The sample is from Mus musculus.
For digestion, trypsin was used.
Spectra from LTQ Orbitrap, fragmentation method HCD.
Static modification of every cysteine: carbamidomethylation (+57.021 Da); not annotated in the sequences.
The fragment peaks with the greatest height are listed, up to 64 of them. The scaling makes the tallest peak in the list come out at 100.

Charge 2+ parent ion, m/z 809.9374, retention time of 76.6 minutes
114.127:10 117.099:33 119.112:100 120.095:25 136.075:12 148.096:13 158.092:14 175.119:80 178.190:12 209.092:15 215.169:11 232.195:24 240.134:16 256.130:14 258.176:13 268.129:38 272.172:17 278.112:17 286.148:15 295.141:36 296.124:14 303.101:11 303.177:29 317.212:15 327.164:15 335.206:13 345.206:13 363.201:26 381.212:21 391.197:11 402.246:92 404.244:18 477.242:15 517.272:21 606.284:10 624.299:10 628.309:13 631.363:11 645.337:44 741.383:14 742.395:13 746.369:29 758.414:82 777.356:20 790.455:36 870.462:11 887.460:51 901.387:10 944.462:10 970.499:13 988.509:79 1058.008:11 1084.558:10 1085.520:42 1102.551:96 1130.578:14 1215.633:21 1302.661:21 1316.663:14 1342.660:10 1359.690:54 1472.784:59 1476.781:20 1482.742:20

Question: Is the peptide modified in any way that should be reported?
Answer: Yes. The peptide carries the following: a deuterated dimethyl label on the N-terminus.

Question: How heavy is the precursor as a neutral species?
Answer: Taking the proton mass 1.00728 off the m/z and then multiplying by 2 gives 1617.860 Da.

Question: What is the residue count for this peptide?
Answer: Peptide length = 14 residues.

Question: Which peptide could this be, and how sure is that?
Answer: [+32.0564]-NLGSINTELQDVQR
Match probability: 0.90

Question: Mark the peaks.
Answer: y_1 +R (175.119), y_2 +Q (303.177), y_3 +V (402.246), y_4 +D (517.272), y_5 +Q (645.337), y_6 +L (758.414), y_7 +E (887.460), y_8 +T (988.509), y_9 +N (1102.551), y_10 +I (1215.633), y_11 +S (1302.661), y_12 +G (1359.690), y_13 +L (1472.784), b_3 +[+32.0564]-NLG (317.212), b_4 +S (404.244), y_1-NH3 (158.092), y_2-NH3 (286.148), y_5-NH3 (628.309), y_6-NH3 (741.383), y_8-H2O (970.499), y_9-NH3 (1085.520), y_12-NH3 (1342.660), a_1 (119.112), a_2 (232.195)